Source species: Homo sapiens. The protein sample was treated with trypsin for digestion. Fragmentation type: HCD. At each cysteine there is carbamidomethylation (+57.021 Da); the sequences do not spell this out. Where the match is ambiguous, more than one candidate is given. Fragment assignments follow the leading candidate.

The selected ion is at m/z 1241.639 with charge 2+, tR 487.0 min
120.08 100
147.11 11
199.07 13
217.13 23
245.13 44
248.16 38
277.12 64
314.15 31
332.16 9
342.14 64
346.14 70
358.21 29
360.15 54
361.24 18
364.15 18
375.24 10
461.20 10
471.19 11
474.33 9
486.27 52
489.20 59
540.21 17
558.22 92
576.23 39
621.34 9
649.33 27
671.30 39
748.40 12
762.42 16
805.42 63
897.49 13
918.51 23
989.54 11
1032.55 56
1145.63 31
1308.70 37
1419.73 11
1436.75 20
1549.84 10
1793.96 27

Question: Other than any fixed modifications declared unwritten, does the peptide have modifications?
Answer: Yes, the peptide bears cyclisation to pyroglutamate on the N-terminus.

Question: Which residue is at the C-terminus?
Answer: Residue: lysine (K).

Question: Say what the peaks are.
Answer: 120.08 F immonium; 558.22 b5-H2O; 346.14 FES-H2O internal; 277.12 FE internal; 342.14 b3-H2O; 805.42 y7; 489.20 b4; 1032.55 y9; 360.15 b3; 486.27 PFLQ internal; 245.13 PF internal; 671.30 b6-H2O; 576.23 b5; 248.16 y2; 1308.70 y11; 1145.63 y10; 358.21 LPF internal; 1793.96 y15; 649.33 PFLQY internal; 217.13 PF-CO internal; 918.51 y8; 1436.75 y12; 361.24 y3; 364.15 FES internal; 762.42 PFLQYI internal; 897.49 y15^2+; 748.40 y6; 1419.73 y12-NH3; 147.11 y1; 471.19 b4-H2O; 461.20 a4; 1549.84 y13; 332.16 a3; 474.33 y4

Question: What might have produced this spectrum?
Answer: (pyro)-QTFESLPFLQYINLGCNLITK [confident]

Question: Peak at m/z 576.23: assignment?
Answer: The signal at m/z 576.23 corresponds to b5, namely the first 5 residues (QTFES), charge 1+.